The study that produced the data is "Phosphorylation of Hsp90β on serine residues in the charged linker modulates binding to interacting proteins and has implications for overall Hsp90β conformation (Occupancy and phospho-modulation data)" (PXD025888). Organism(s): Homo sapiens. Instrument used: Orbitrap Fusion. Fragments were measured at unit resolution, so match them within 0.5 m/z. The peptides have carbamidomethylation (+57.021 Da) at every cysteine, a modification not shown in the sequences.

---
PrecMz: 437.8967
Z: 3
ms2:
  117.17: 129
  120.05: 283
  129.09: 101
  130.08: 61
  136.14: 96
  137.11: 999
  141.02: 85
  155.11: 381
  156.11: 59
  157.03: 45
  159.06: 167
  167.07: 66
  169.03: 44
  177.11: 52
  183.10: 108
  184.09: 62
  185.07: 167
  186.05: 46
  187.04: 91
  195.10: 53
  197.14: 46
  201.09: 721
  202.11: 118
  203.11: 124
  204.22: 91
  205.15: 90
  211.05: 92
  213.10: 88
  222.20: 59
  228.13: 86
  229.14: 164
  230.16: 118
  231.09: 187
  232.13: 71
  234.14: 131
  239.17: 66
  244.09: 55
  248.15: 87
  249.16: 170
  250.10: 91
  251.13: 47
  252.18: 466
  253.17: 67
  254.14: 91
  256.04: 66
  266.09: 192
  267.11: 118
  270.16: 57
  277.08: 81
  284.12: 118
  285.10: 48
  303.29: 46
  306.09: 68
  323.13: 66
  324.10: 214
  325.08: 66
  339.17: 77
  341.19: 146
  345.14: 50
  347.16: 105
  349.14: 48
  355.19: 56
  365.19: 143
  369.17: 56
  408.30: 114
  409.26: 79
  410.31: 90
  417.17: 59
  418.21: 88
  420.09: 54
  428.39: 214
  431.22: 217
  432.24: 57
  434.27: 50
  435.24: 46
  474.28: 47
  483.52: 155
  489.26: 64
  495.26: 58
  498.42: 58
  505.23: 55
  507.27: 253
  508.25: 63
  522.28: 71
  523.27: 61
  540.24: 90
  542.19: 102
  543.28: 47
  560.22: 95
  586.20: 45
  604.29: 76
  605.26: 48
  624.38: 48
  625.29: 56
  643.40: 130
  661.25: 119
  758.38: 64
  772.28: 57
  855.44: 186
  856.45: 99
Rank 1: K[Label:13C(6)15N(2)]IDASQTEFEK[Label:13C(6)15N(2)] (prob. 99%)
Mods: a heavy SILAC label on K1 and a heavy SILAC label on K11 | Calculated mass: 1310.6689 Da | Backbone bonds with an ion: 6 of 10 | From protein: Protein transport protein Sec31A (SEC31A, O94979) | Location: 461-471 | Protein's organism: Homo sapiens | Precursor neutral mass: 1310.668 Da
Annotation: 120.05 immonium F; 137.11 y1-H2O; 155.11 y1; 183.10 b3 2+; 222.20 a2; 266.09 y2-H2O; 284.12 y2; 347.16 b3-H2O; 365.19 b3; 418.21 b4-H2O; 431.22 y3; 432.24 y3 isotope; 474.28 y8 2+; 560.22 y4; 661.25 y5